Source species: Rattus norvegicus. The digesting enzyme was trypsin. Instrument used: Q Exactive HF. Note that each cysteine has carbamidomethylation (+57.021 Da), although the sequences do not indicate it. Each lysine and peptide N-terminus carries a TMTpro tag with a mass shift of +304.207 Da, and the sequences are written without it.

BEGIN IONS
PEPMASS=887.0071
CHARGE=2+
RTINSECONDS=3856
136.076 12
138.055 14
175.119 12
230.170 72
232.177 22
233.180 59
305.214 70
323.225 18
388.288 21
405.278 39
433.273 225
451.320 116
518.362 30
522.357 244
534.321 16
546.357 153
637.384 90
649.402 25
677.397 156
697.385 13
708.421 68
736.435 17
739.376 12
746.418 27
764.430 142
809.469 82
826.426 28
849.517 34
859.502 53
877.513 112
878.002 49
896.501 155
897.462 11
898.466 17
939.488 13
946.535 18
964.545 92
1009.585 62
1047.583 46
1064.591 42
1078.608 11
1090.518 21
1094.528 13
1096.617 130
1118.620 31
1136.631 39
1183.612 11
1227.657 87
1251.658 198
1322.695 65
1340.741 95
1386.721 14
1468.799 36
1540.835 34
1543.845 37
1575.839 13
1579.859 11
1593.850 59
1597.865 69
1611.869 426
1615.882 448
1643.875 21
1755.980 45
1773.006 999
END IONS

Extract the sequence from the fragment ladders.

The precursor's neutral mass is 1772.000 Da, given m/z 887.0071 and charge 2+.

y series, read from the C-terminus, starting from water plus a proton (19.018):
y1 451.320: +432.302 = K(+304.21)
y2 522.357: +71.037 = A
y3 637.384: +115.027 = D
y4 708.421: +71.037 = A
y5 809.469: +101.048 = T
y6 896.501: +87.032 = S
y7 1009.585: +113.084 = L/I
y8 1096.617: +87.032 = S
y9 1227.657: +131.040 = M
y10 1340.741: +113.084 = L/I
Step from the final y ion to the whole peptide (MH+): 432.27 = Q with the terminal +304.21

The b-ion series, read from the N-terminus, with a start of 1.007 (one proton):
b1 433.273: +432.266 = Q with the terminal +304.21
b2 546.357: +113.084 = L/I
b3 677.397: +131.040 = M
b4 764.430: +87.033 = S
b5 877.513: +113.083 = L/I
b6 964.545: +87.032 = S
b8 1136.631: +172.086 = a gap, perhaps A + T
b9 1251.658: +115.027 = D
b10 1322.695: +71.037 = A
From the end of the b ladder to the whole peptide (MH+, less water): 432.30 = K(+304.21)

Peptide matched to the spectrum: QLMSLSTADAK, computed mass 1772.000 Da. Caveat: nothing in these steps tells L from I.

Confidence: 0.99
Ion assignments: {"1773.006": "precursor", "522.357": "y(2)", "433.273": "b(1)", "1251.658": "b(9)", "677.397": "b(3)", "896.501": "y(6)", "546.357": "b(2)", "764.430": "b(4)", "1096.617": "y(8)", "451.320": "y(1)", "877.513": "b(5)", "1340.741": "y(10)", "964.545": "b(6)", "637.384": "y(3)", "1227.657": "y(9)", "809.469": "y(5)", "305.214": "cleaved tag", "708.421": "y(4)", "1322.695": "b(10)", "1009.585": "y(7)", "859.502": "b(5)-H2O", "878.002": "precursor-H2O++", "1047.583": "b(7)-H2O", "405.278": "a(1)", "1136.631": "b(8)", "849.517": "a(5)", "1118.620": "b(8)-H2O", "518.362": "a(2)", "746.418": "b(4)-H2O", "649.402": "a(3)", "946.535": "b(6)-H2O", "736.435": "a(4)", "1078.608": "y(8)-H2O"}